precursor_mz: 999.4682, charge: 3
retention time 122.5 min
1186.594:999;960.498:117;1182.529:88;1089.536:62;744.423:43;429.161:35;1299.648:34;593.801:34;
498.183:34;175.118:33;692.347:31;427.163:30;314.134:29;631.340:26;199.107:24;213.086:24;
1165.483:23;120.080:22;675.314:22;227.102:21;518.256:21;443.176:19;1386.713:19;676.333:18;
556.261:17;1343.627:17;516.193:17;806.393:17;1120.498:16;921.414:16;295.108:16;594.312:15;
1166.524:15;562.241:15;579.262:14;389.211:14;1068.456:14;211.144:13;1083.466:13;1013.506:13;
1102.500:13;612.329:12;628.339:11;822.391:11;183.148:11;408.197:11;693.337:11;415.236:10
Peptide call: FM(ox)LGNINDFNPDTDSIPESELLEVDR
Confidence: near certain
Monoisotopic mass: 2995.3757 Da; Intensity explained: 87%; Bond coverage: 16 of 25; Observed mass: 2995.383 Da
Assigned peaks:
- y10, 1186.594
- y8, 960.498
- b10, 1182.529
- y9, 1089.536
- y6, 744.423
- int(PDTD), 429.161
- y10 2+, 593.801
- y1, 175.118
- b6, 692.347
- int(PDT), 314.134
- y5, 631.340
- int(PE-CO), 199.107
- int(PD), 213.086
- b10-NH3, 1165.483
- F immonium, 120.080
- b6-NH3, 675.314
- int(PE), 227.102
- y4, 518.256
- int(PESE), 443.176
- y12, 1386.713
- int(PESEL), 556.261
- int(PDTDS), 516.193
- b7, 806.393
- b8, 921.414
- b2, 295.108
- b5-NH3, 562.241
- b5, 579.262
- y3, 389.211
- int(IP), 211.144
- int(IP-CO), 183.148
- b3, 408.197

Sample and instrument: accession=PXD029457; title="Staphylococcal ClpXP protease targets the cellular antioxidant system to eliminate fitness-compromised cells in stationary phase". Organism: Staphylococcus aureus. The protease used was trypsin. Measurements were performed with Orbitrap Fusion Lumos as the instrument.